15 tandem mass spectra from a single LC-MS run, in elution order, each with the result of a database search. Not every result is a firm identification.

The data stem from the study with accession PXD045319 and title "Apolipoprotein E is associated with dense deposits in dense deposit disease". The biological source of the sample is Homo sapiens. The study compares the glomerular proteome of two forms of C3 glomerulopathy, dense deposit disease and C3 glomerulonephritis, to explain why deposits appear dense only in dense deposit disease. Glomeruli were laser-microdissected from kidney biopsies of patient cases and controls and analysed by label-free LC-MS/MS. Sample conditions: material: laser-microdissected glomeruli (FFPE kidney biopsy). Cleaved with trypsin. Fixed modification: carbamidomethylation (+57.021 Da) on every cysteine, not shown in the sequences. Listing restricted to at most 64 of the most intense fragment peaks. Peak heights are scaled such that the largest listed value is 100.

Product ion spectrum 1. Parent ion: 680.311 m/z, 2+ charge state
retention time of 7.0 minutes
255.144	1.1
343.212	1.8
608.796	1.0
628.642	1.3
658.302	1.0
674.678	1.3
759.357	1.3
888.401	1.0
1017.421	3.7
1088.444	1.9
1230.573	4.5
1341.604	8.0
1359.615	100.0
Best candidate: EGREESEAEAPR [90%]
Peak annotations: 255.144 -> y2-NH3, 343.212 -> y3, 759.357 -> y7, 888.401 -> y8, 1017.421 -> b9, 1088.444 -> b10, 1230.573 -> y11, 1359.615 -> p

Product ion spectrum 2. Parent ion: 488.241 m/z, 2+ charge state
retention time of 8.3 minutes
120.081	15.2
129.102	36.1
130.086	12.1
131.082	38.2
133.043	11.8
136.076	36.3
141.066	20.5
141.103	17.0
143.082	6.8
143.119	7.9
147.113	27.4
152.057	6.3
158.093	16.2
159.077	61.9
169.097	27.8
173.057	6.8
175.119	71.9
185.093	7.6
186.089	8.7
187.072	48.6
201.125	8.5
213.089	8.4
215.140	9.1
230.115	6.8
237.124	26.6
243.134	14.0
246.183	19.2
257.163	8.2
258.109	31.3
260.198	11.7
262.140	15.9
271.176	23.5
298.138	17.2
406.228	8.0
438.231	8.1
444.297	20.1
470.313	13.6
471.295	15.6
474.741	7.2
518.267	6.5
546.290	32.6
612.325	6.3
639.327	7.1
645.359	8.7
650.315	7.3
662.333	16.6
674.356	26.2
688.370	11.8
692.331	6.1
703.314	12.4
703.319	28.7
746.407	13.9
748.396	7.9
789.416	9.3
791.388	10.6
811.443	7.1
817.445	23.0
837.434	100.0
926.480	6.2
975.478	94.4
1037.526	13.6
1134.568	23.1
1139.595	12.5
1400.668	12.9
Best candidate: ADTNQLADK [90%]
Peak annotations: 129.102 -> y1-H2O, 130.086 -> y1-NH3, 147.113 -> y1, 159.077 -> a2, 187.072 -> b2, 262.140 -> y2, 688.370 -> y6, 789.416 -> y7, 975.478 -> p
Likely interfering peptide: SAATLQQEK, 2+, precursor 488.26. Ions: 230.115 -> b3, 645.359 -> y5, 746.407 -> y6, 817.445 -> y7

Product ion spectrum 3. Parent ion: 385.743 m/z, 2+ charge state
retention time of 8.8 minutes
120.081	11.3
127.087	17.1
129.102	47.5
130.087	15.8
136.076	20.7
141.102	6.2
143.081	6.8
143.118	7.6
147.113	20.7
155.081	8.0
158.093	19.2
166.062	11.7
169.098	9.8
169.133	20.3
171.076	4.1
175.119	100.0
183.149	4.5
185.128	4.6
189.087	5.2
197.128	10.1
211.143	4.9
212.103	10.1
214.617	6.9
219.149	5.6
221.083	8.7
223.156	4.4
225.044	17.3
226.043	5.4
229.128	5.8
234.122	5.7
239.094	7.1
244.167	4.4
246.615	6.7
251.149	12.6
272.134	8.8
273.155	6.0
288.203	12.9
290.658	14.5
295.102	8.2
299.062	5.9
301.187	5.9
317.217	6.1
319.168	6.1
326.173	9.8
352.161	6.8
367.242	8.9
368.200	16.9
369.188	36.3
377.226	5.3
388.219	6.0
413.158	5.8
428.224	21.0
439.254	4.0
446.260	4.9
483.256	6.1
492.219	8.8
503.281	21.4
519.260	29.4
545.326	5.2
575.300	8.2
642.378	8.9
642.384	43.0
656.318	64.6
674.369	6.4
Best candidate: KPVELGK [90%]
Peak annotations: 129.102 -> y1-H2O, 130.087 -> y1-NH3, 147.113 -> y1, 317.217 -> y3, 377.226 -> p-NH3^2, 446.260 -> y4, 545.326 -> y5, 642.384 -> y6

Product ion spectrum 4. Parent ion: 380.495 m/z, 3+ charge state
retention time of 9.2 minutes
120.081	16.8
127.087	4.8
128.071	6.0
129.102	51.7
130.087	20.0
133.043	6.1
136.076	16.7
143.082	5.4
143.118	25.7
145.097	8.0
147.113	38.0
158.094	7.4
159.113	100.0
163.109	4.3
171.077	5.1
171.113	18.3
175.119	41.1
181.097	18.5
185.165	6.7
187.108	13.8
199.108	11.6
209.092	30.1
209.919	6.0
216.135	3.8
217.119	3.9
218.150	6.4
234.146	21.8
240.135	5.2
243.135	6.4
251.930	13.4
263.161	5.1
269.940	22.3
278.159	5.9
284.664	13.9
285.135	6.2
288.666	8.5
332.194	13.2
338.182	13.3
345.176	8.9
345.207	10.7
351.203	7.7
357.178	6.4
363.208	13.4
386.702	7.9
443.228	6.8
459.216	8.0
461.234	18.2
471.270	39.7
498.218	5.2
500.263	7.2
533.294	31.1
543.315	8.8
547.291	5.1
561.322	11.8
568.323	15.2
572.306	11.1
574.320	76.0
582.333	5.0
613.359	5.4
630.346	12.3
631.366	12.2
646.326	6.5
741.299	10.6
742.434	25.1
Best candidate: NFHENCYR [90%]
Peak annotations: 120.081 -> immonium F, 133.043 -> immonium C(cam), 136.076 -> immonium Y, 158.094 -> y1-NH3, 175.119 -> y1, 338.182 -> y2, 498.218 -> y3, 741.299 -> y5

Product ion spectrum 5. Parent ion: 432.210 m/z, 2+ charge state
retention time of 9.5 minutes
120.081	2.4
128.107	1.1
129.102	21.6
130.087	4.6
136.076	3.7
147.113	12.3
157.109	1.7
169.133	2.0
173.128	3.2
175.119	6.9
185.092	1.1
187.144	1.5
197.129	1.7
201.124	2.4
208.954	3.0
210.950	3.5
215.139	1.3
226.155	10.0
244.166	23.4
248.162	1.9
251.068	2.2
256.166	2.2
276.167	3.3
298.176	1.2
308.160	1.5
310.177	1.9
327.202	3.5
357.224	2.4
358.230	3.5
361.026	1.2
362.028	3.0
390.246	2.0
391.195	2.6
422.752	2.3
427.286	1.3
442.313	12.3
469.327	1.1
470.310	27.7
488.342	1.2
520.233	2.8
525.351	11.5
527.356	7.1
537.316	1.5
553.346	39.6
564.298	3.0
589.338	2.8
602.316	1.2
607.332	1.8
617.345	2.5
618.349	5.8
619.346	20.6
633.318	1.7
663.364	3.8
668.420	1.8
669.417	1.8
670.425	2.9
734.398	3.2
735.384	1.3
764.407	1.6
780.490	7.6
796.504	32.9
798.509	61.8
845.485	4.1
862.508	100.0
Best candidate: ETLEDTR [85%]
Peak annotations: 157.109 -> y1-H2O, 175.119 -> y1, 276.167 -> y2, 308.160 -> y5-H2O^2, 391.195 -> y3, 520.233 -> y4, 633.318 -> y5

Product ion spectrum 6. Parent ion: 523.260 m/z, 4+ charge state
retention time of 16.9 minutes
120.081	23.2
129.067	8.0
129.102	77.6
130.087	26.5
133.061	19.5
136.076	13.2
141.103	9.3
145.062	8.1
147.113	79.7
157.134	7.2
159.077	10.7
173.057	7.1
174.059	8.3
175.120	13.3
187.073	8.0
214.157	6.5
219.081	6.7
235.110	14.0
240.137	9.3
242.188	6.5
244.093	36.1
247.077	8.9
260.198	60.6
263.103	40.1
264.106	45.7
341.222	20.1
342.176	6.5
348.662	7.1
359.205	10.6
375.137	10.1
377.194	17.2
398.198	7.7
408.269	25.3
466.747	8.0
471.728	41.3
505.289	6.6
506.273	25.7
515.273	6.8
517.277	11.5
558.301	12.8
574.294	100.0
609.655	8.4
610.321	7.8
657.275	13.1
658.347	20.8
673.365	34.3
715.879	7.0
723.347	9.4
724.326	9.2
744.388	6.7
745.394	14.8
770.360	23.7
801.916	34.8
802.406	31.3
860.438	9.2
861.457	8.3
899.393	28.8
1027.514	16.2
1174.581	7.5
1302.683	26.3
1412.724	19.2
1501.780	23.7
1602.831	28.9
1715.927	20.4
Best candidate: MDQITAQKEEDKVGGTPSR [99%]
Peak annotations: 175.120 -> y1, 219.081 -> a2, 247.077 -> b2, 342.176 -> y3-NH3, 359.205 -> y3, 375.137 -> b3, 517.277 -> y5, 574.294 -> y6, 673.365 -> y7, 715.879 -> y13^2, 770.360 -> b7-H2O, 801.916 -> y15^2, 1027.514 -> y10-H2O, 1174.581 -> y11, 1302.683 -> y12, 1412.724 -> y13-H2O, 1501.780 -> y14, 1602.831 -> y15, 1715.927 -> y16

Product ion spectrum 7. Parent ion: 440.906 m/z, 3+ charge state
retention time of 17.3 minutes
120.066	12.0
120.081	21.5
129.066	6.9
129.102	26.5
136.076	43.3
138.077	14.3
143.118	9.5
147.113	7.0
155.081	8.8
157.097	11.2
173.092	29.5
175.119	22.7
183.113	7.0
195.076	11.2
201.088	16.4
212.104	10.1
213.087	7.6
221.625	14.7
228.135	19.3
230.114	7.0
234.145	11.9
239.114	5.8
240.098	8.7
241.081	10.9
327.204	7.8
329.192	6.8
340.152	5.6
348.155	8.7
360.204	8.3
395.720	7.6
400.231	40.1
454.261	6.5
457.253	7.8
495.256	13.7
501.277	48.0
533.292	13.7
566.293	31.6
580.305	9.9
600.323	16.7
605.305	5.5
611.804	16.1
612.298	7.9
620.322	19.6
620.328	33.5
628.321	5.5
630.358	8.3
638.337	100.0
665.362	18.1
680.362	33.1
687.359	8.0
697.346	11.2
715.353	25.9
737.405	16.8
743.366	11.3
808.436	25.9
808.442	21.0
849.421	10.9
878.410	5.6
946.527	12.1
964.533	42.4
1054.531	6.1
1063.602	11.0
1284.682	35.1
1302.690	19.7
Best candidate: QEVGVAVHTPQR [99%]
Peak annotations: 129.102 -> internal VG-CO, 157.097 -> internal VG, 175.119 -> y1, 228.135 -> internal GVA, 230.114 -> a2, 239.114 -> internal HT, 240.098 -> b2-H2O, 241.081 -> b2-NH3, 327.204 -> internal VGVA, 340.152 -> b3-NH3, 360.204 -> y6-H2O^2, 395.720 -> y7-H2O^2, 400.231 -> y3, 454.261 -> y8^2, 495.256 -> b5-H2O, 501.277 -> y4, 566.293 -> b6-H2O, 620.328 -> y5-H2O, 638.337 -> y5, 665.362 -> b7-H2O, 737.405 -> y6, 808.442 -> y7, 946.527 -> y9-H2O, 964.533 -> y9, 1063.602 -> y10

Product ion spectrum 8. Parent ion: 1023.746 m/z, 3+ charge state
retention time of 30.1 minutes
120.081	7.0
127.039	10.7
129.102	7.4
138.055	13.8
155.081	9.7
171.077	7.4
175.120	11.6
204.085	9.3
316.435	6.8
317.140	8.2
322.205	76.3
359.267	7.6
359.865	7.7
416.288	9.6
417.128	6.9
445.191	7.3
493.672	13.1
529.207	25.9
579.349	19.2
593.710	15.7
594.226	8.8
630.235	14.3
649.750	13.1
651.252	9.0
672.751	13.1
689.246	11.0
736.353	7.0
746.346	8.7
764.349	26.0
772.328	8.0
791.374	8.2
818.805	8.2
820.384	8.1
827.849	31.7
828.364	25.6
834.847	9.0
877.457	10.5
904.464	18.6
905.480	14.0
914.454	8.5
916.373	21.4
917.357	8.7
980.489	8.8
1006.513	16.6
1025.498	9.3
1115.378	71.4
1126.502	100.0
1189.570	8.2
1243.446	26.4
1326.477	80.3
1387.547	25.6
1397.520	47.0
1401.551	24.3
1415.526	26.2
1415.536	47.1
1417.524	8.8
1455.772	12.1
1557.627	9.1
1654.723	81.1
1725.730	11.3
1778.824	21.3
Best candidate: CRPCDCHEAGTAPGVCDPLTGQCYCK [99%]
Peak annotations: 129.102 -> y1-H2O, 155.081 -> internal PG, 317.140 -> b2, 493.672 -> b7^2, 529.207 -> internal PGVCD, 593.710 -> b9^2, 630.235 -> y4, 672.751 -> b11^2, 689.246 -> b5, 827.849 -> y14^2, 834.847 -> b15^2, 916.373 -> y7, 1115.378 -> b8, 1126.502 -> y9, 1243.446 -> b10, 1326.477 -> b11-H2O, 1397.520 -> b12-H2O, 1401.551 -> y11, 1415.526 -> b12, 1557.627 -> y13, 1654.723 -> y14, 1725.730 -> y15

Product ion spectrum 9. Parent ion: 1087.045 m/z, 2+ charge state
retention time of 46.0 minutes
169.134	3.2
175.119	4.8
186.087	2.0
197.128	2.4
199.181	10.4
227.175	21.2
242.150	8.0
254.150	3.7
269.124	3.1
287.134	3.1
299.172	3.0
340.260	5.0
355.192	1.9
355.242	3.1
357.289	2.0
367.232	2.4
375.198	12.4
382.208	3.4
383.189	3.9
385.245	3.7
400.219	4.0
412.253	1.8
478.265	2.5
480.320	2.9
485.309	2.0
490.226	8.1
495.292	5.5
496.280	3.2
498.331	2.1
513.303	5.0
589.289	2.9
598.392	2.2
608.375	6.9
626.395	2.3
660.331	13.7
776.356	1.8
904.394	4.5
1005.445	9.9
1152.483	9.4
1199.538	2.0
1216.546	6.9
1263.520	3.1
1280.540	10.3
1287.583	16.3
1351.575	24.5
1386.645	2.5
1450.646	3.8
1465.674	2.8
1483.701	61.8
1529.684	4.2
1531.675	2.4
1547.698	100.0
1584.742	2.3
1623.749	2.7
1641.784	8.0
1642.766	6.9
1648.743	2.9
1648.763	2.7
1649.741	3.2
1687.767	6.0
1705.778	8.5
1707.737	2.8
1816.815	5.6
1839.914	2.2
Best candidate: ILLQGTPVAQM[Oxidation]TEDAVDAER [99%]
Peak annotations: 169.134 -> internal PV-CO, 175.119 -> y1, 186.087 -> internal QG, 197.128 -> internal PV, 199.181 -> a2, 227.175 -> b2, 242.150 -> internal LQ, 287.134 -> y2-NH3, 299.172 -> internal LQG, 340.260 -> b3, 375.198 -> y3, 400.219 -> internal LQGT, 412.253 -> internal LLQG, 490.226 -> y4, 589.289 -> y5, 598.392 -> a6, 608.375 -> b6-H2O, 626.395 -> b6, 660.331 -> y6, 904.394 -> y8, 1005.445 -> y9, 1152.483 -> y10, 1216.546 -> y11-CH4SO, 1263.520 -> y11-NH3, 1280.540 -> y11, 1287.583 -> y12-CH4SO, 1351.575 -> y12, 1386.645 -> y13-CH4SO, 1450.646 -> y13, 1483.701 -> y14-CH4SO, 1529.684 -> y14-H2O, 1547.698 -> y14, 1584.742 -> y15-CH4SO, 1648.743 -> y15, 1649.741 -> y15 iso1, 1687.767 -> y16-H2O, 1705.778 -> y16, 1816.815 -> y17-NH3

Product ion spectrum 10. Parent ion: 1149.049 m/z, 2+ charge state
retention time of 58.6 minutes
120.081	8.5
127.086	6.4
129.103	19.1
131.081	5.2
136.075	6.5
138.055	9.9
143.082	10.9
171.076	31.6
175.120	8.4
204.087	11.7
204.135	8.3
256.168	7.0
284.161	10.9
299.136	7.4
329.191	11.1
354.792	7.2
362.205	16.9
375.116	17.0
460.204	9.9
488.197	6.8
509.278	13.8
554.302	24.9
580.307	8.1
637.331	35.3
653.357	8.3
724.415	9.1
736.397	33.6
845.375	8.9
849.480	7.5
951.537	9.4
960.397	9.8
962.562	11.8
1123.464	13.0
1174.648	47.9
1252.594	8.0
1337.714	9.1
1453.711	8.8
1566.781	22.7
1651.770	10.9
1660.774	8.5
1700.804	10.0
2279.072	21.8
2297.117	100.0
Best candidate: GDSDIDKNDYPDLIVGAFGTGK [99%]
Peak annotations: 120.081 -> immonium F, 129.103 -> y1-H2O, 136.075 -> immonium Y, 204.135 -> y2, 362.205 -> y4, 375.116 -> b4, 460.204 -> a5, 488.197 -> b5, 509.278 -> y5, 580.307 -> y6, 637.331 -> y7, 736.397 -> y8, 845.375 -> b8, 849.480 -> y9, 960.397 -> b9, 962.562 -> y10, 1123.464 -> b10, 1174.648 -> y12, 1337.714 -> y13, 1566.781 -> y15, 1660.774 -> b15

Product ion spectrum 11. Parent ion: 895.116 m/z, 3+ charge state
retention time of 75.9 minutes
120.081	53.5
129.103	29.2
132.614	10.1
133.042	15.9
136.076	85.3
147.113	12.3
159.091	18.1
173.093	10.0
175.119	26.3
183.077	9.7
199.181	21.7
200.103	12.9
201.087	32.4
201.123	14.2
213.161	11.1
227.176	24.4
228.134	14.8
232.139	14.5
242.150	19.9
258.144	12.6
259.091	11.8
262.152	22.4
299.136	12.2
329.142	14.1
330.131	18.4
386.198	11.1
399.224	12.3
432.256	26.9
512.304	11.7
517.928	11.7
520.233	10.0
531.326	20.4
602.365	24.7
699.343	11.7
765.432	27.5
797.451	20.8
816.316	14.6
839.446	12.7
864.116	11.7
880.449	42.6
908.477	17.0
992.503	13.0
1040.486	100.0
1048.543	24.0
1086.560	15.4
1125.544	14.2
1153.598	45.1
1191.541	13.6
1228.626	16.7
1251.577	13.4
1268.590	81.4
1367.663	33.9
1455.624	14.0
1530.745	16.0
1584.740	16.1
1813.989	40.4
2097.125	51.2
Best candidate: ILVEGVGEVQEYVDICDYAVGLSR [99%]
Peak annotations: 133.042 -> immonium C(cam), 136.076 -> immonium Y, 175.119 -> y1, 199.181 -> a2, 201.123 -> internal LS, 213.161 -> internal LV, 227.176 -> b2, 228.134 -> internal VQ, 258.144 -> internal GLS, 262.152 -> y2, 399.224 -> internal LVEG, 432.256 -> y4, 512.304 -> b5, 531.326 -> y5, 602.365 -> y6, 765.432 -> y7, 797.451 -> b8, 880.449 -> y8, 1040.486 -> y9, 1153.598 -> b11, 1251.577 -> y11-NH3, 1268.590 -> y11, 1367.663 -> y12, 1530.745 -> b14

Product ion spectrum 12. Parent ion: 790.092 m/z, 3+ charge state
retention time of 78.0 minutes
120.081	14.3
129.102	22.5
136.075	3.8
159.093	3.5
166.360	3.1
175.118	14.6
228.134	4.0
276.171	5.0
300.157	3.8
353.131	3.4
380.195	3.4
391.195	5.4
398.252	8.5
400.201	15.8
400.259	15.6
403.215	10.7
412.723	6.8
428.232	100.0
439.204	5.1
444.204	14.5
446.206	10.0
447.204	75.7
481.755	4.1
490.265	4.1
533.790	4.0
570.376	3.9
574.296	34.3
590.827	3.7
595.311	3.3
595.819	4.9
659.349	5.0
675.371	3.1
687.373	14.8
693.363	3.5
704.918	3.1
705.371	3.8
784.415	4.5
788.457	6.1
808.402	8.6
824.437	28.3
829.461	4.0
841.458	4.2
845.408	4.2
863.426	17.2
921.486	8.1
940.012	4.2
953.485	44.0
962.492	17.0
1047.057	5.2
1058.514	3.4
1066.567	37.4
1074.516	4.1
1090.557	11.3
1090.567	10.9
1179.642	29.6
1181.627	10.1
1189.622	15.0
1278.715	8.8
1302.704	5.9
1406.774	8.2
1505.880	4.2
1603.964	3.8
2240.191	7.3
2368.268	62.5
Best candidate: KFDVNTSAVQVLIEHIGNLDR [99%]
Peak annotations: 120.081 -> immonium F, 175.118 -> y1, 228.134 -> internal VQ, 276.171 -> b2, 380.195 -> internal IEH, 391.195 -> b3, 412.723 -> y7^2, 481.755 -> b9^2, 490.265 -> b4, 533.790 -> y9^2, 574.296 -> y5, 595.311 -> b11^2, 687.373 -> y6, 784.415 -> p-NH3^3, 824.437 -> y7, 841.458 -> b15^2, 845.408 -> b8-H2O, 863.426 -> b8, 940.012 -> y17^2, 953.485 -> y8, 962.492 -> b9, 1047.057 -> y19^2, 1066.567 -> y9, 1090.557 -> b10, 1179.642 -> y10, 1189.622 -> b11, 1278.715 -> y11, 1302.704 -> b12, 1406.774 -> y12, 2240.191 -> y20, 2368.268 -> p

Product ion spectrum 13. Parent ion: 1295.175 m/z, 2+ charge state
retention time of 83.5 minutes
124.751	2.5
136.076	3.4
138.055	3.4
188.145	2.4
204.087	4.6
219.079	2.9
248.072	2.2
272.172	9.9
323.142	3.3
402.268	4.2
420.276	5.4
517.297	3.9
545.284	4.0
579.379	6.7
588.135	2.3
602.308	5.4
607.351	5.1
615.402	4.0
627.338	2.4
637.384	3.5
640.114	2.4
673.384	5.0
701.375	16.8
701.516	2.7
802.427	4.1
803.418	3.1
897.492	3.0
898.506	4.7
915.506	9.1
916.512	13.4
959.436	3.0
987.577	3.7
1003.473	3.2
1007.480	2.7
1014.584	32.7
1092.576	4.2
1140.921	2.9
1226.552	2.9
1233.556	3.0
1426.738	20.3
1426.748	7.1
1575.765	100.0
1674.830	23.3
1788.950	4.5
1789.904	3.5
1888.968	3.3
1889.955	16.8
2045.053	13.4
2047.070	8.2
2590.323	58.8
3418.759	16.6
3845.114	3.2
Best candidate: FFLHGVTLVPIEEFSPEFVEPR [90%]
Peak annotations: 272.172 -> y2, 545.284 -> b4, 602.308 -> b5, 673.384 -> a6, 701.375 -> b6, 802.427 -> b7, 897.492 -> b8-H2O, 915.506 -> b8, 1014.584 -> b9, 1575.765 -> y13, 1674.830 -> y14, 1888.968 -> y16, 2045.053 -> y18

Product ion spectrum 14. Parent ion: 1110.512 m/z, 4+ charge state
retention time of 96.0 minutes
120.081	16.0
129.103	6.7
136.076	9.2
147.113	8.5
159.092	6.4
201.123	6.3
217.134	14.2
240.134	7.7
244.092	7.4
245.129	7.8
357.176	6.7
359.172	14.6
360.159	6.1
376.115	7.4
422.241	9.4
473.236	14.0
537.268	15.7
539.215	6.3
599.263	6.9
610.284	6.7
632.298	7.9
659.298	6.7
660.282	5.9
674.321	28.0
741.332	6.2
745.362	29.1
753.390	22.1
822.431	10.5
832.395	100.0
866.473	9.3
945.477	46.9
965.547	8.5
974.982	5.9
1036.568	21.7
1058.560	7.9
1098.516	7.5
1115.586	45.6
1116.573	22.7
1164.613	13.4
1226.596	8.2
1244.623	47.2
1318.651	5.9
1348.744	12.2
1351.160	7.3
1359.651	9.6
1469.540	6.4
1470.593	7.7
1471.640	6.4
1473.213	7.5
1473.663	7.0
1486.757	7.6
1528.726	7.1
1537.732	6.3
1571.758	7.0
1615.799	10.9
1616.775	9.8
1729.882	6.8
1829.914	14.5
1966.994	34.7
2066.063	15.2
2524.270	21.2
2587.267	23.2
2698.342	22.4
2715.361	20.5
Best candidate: AAPFNNWM[Oxidation]ESAMEDLQDM[Oxidation]FIVHTIEEIEGLISAHDQFK [30%] or AAPFNNWM[Oxidation]ESAM[Oxidation]EDLQDMFIVHTIEEIEGLISAHDQFK [30%] or AAPFNNWMESAM[Oxidation]EDLQDM[Oxidation]FIVHTIEEIEGLISAHDQFK [25%]
Peak annotations for the first candidate: 120.081 -> immonium F, 129.103 -> y1-H2O, 147.113 -> y1, 159.092 -> immonium W, 201.123 -> internal IS, 217.134 -> internal PF-CO, 240.134 -> b3, 244.092 -> internal QD, 245.129 -> internal PF, 357.176 -> internal DLQ, 359.172 -> internal PFN, 376.115 -> internal MED, 422.241 -> y3, 473.236 -> y8^2, 537.268 -> y4, 674.321 -> y5, 745.362 -> y6, 832.395 -> y7, 945.477 -> y8, 974.982 -> y17-H2O^2, 1058.560 -> y9, 1115.586 -> y10, 1226.596 -> y11-H2O, 1244.623 -> y11, 1486.757 -> y13, 1528.726 -> y26-NH3^2, 1615.799 -> y14, 1829.914 -> y16, 1966.994 -> y17, 2066.063 -> y18, 2524.270 -> y22-CH4SO, 2698.342 -> y23-H2O

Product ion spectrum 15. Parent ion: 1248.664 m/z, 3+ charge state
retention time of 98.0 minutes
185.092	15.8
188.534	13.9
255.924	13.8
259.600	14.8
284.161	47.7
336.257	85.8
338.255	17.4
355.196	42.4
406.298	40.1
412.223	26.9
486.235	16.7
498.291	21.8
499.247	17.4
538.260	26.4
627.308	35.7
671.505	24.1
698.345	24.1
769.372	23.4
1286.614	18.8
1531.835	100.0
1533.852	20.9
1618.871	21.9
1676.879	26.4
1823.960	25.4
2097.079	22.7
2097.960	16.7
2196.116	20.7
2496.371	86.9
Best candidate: [Acetyl]-AAVAGSGAAAAPSSLLLVVGSEFGSPGLLTYVLEELER [90%]
Peak annotations: 185.092 -> b2, 284.161 -> b3, 355.196 -> b4, 412.223 -> b5, 498.291 -> internal PSSLL, 499.247 -> b6, 538.260 -> b7-H2O, 627.308 -> b8, 698.345 -> b9, 769.372 -> b10, 1531.835 -> y13, 1618.871 -> y14